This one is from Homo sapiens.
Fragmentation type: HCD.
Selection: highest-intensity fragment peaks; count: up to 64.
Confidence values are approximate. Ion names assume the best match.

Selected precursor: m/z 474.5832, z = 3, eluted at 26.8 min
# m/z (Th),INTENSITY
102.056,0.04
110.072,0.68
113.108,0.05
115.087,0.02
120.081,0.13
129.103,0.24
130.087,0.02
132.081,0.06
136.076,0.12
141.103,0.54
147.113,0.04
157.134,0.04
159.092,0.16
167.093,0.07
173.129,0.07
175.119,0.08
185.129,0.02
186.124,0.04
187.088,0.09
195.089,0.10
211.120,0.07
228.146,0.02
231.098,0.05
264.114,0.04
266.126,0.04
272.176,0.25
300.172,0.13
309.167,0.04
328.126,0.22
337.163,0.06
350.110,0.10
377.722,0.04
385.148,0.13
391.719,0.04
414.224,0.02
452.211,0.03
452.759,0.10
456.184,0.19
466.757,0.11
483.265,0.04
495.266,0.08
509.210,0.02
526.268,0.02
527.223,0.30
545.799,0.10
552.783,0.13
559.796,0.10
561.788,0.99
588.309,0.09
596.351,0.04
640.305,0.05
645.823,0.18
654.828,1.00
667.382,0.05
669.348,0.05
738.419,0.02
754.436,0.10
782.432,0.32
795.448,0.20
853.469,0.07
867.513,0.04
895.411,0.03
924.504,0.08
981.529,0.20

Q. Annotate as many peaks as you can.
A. {"110.072": "H immonium", "157.134": "int(AI-CO)", "159.092": "W immonium", "167.093": "int(GH-CO)", "185.129": "int(AI)", "195.089": "int(GH)", "228.146": "int(AR)", "264.114": "y6^2+", "266.126": "int(AGH)", "272.176": "a2", "300.172": "b2", "328.126": "y3", "337.163": "int(AAGH)", "385.148": "y4", "391.719": "b7^2+", "414.224": "int(WAR)", "456.184": "y5", "509.210": "y6-H2O", "526.268": "y11^2+", "527.223": "y6", "552.783": "y12-H2O^2+", "561.788": "y12^2+", "640.305": "y7", "645.823": "y13-H2O^2+", "654.828": "y13^2+", "754.436": "a7", "782.432": "b7"}

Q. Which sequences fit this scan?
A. IWARPSAIAAGHGD (confidence 99%)

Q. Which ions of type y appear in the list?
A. y3, y4, y5, y6, y7, y11, y12 and y13.

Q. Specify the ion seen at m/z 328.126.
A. The signal at m/z 328.126 corresponds to y3, namely the last 3 residues (HGD), charge 1+.

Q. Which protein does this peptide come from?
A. Aminopeptidase N (ANPEP, P15144), residues 302 to 315.